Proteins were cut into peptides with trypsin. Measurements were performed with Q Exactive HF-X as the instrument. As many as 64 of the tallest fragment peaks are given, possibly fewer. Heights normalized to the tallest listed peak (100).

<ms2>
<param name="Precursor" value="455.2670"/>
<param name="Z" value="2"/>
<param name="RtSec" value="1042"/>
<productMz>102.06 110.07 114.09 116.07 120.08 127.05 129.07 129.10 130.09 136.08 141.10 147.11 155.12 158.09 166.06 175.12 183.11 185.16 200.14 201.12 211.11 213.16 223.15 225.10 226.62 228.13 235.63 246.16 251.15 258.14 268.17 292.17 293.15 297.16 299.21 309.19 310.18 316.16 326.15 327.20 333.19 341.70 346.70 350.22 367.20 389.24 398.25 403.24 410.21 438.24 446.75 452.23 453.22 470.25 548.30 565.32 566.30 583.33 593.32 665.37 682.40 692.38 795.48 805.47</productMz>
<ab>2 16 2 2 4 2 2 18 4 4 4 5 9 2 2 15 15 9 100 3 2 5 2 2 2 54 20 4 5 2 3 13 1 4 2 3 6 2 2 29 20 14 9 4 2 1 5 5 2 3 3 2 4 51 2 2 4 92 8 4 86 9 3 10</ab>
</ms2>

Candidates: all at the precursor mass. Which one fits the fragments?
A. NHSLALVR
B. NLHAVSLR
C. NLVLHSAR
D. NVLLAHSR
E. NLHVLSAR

Choice C (NLVLHSAR). Count the b and y ions that match: 3 for A, 6 for B, 13 for C, 8 for D and 8 for E.

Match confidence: 99%
Annotated peaks: a2 (200.14); y5 (583.33); y6 (682.40); b2 (228.13); y4 (470.25); b3 (327.20); y3 (333.19); y4 2+ (235.63); imm. H (110.07); y1 (175.12); y6 2+ (341.70); y5 2+ (292.17); int LV-CO (185.16); b3-NH3 (310.18); int LH (251.15); int LV (213.16); y7 2+ (398.25); y4-NH3 (453.22); y2 (246.16); y6-NH3 (665.37); int VLH (350.22); y5-NH3 (566.30); parent-NH3 2+ (446.75); y7 (795.48); b3-H2O (309.19); y5-H2O (565.32); a3 (299.21); y4-H2O (452.23); y3-NH3 (316.16); y4-H2O 2+ (226.62); y1-NH3 (158.09); int HS (225.10); b2-NH3 (211.11); int LH-CO (223.15); y7-H2O 2+ (389.24)